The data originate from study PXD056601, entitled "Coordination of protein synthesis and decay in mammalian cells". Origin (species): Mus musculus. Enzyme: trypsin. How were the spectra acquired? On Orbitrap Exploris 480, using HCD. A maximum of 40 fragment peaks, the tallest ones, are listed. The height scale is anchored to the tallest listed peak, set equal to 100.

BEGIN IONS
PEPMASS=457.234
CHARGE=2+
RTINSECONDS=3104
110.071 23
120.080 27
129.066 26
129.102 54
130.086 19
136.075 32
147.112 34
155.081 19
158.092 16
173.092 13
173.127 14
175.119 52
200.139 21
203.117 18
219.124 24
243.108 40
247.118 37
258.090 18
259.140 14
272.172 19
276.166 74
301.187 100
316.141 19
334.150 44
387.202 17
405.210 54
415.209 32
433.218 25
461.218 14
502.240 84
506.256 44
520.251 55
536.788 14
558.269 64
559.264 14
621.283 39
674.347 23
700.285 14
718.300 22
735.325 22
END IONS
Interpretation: GANLPC(cam)PGK 90%
Modifications: carbamidomethylation on C6; Formula: C38H64N12O12S; Calculated monoisotopic mass: 912.4487 Da; Bond coverage: 6 of 8; Precursor neutral mass: 912.453 Da
Peak annotations: 129.066: b2, 129.102: y1-H2O, 130.086: y1-NH3, 147.112: y1, 243.108: b3, 301.187: y3, 461.218: y4, 558.269: y5